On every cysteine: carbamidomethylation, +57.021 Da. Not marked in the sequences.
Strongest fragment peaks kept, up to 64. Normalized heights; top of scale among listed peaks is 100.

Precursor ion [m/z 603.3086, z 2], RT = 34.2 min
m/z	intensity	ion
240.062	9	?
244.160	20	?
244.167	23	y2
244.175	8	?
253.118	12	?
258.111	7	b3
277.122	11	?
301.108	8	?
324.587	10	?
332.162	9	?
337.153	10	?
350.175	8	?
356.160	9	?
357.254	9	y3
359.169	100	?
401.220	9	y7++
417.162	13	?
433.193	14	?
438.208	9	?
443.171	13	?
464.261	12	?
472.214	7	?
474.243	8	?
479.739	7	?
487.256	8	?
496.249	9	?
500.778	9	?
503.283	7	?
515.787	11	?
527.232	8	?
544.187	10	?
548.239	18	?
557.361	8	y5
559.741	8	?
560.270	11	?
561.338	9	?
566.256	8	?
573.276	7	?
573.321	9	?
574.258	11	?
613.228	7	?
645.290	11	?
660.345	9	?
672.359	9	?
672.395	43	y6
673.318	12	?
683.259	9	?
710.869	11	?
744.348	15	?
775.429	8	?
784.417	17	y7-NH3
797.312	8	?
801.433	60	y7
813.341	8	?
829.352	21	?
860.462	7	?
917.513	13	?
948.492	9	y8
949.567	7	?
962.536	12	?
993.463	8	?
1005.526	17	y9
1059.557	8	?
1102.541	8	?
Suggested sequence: EAGFEDVTLPK (99%)
Mods: none
Calculated mass: 1204.5976 Da
Intensity explained: 24%
Cleavages seen: 7 of 10
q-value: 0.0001
Protein match: HTH marR-type domain-containing protein (BruAb2_0549, Q578G8)
Location: 16-26
Taxon: Brucella abortus
Measured neutral mass: 1204.603 Da
Order not fixed by the main ion series: E1-A2, V7-T8, P10-K11

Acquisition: The sample was taken from Brucella abortus. Conditions of this sample: material: cell lysate; extract: Strep-tag affinity pull-down of MpcA (MagStrep XT beads). Digestion of the proteins employed trypsin. Mass spectrometer: timsTOF Pro.